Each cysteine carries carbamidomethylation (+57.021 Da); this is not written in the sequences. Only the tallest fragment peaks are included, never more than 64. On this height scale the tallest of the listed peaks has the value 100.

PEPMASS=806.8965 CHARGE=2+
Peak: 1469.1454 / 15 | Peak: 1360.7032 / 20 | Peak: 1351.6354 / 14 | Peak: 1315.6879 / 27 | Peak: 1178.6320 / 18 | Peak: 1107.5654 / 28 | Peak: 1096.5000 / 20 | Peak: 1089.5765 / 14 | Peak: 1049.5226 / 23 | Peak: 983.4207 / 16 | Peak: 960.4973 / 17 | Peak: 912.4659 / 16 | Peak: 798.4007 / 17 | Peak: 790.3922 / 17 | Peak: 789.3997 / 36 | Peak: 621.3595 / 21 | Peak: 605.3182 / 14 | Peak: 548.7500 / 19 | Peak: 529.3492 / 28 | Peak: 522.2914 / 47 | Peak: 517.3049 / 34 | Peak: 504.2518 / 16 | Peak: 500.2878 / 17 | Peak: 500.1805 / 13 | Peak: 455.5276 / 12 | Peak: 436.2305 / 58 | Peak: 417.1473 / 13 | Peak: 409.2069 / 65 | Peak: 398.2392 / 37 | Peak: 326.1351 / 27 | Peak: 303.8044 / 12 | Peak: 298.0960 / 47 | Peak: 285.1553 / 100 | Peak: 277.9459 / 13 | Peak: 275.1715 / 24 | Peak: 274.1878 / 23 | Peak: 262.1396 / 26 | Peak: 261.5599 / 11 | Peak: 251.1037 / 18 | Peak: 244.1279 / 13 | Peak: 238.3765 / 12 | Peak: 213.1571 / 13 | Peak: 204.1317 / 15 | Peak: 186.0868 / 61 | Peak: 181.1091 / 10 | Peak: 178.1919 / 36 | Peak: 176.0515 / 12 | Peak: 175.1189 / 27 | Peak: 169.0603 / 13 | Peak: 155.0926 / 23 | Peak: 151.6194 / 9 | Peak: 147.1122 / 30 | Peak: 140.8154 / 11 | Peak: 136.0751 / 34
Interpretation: HCHAAAATYILEAGK
Probability: 0.99
Molecular formula: C70H109N21O21S
Theoretical neutral mass: 1611.7828 Da
Mass error: -2.7 ppm
Species: Homo sapiens
Explained peaks: 147.11 -> y1 +K | 204.13 -> y2 +G | 275.17 -> y3 +A | 517.30 -> y5 +LE | 1178.63 -> y12 | 1315.69 -> y13 +H | 298.10 -> b2 +HC | 983.42 -> b9 | 1096.50 -> b10 +I | 548.75 -> b10^2 | 1089.58 -> y11-H2O | 417.15 -> b3-H2O | 798.40 -> precursor-NH3^2 | 244.13 -> int(AAT) | 285.16 -> int(AAAA) | 136.08 -> Imm-Y

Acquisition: The origin of the sample is Homo sapiens. Recorded for this sample: material: retinal pigment epithelium, organelle-enriched fraction; clinical group: early AMD (Minnesota Grading System stage 2). Digest: trypsin. Tandem mass spectra were obtained on Orbitrap Fusion Lumos.